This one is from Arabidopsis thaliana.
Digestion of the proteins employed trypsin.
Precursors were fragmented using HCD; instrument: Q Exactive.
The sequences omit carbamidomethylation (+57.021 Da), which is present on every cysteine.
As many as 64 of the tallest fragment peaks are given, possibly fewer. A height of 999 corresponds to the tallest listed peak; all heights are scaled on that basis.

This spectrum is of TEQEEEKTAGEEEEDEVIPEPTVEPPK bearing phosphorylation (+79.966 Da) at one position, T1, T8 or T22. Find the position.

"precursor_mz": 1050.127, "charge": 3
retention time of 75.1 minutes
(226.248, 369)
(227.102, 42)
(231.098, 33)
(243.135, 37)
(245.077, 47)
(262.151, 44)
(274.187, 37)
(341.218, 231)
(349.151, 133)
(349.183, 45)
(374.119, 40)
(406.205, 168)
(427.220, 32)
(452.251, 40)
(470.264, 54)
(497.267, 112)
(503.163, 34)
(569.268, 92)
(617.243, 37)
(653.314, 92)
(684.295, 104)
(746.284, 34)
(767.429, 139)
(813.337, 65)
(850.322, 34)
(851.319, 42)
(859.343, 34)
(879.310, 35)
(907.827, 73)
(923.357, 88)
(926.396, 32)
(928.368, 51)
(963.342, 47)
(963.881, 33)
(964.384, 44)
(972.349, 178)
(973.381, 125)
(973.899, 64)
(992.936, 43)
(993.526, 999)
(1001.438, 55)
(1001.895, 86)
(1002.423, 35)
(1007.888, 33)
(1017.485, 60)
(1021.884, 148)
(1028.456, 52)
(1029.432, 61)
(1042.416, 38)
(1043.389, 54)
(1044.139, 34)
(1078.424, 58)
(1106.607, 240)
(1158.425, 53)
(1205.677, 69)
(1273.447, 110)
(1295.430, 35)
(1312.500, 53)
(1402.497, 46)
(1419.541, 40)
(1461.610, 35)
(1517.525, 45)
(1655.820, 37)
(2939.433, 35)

The site turns out to be T8: TEQEEEKT[Phospho]AGEEEEDEVIPEPTVEPPK. T8 accounts for b2 at 231.098, b5 at 617.243 and b6 at 746.284, which T1 cannot do. For b16(2+) at 972.349, y9 at 993.526 and y10 at 1106.607, T8 gives a match and placement on T22 gives none.

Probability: 99%
Matched peaks: 227.102 internal PE, 231.098 b2, 245.077 internal ED, 341.218 y3, 374.119 internal EED, 427.220 internal EPTV, 452.251 y4-H2O, 470.264 y4, 497.267 y9(2+), 503.163 internal EEED, 617.243 b5, 653.314 internal PEPTVE, 746.284 b6, 767.429 y7, 850.322 b14(2+), 907.827 b15(2+), 923.357 b16-H3PO4(2+), 963.342 b16-H2O(2+), 972.349 b16(2+), 993.526 y9, 1021.884 b17(2+), 1028.456 b9-H3PO4, 1029.432 b18-H3PO4(2+), 1078.424 b18(2+), 1106.607 y10, 1205.677 y11, 1312.500 b11